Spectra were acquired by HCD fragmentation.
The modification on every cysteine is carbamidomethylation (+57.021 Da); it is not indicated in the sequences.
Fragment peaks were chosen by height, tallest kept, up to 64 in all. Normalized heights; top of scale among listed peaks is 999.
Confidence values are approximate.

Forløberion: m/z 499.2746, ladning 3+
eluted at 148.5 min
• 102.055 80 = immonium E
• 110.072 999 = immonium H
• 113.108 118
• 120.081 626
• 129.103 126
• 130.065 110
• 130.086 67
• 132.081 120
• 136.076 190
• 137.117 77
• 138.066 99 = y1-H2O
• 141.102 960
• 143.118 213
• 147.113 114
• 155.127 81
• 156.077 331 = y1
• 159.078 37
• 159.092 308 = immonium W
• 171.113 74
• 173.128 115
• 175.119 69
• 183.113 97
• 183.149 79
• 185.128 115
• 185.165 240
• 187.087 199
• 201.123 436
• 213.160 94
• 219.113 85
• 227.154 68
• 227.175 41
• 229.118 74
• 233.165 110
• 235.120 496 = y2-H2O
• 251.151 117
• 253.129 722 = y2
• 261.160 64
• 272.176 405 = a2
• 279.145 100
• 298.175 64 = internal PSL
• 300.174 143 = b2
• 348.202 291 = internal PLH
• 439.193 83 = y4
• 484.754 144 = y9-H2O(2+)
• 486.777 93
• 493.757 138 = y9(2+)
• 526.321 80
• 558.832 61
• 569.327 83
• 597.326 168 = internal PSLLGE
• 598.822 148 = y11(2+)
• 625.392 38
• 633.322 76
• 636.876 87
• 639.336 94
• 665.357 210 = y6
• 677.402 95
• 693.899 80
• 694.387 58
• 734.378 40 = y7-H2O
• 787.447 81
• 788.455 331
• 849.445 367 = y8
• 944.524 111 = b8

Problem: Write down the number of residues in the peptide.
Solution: 13 residues in total.

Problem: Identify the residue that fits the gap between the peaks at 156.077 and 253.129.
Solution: A difference of 97.052 is observed; it matches proline (P), residue mass 97.053.

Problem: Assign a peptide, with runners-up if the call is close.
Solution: IWPLHPSLLGEPH 0.99

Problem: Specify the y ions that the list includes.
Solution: y1, y2, y4, y6, y8, y9 and y11.

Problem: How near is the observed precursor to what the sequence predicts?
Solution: Against the calculated m/z of 499.2734, the error is +2.4 ppm.

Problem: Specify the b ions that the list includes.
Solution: b2 and b8.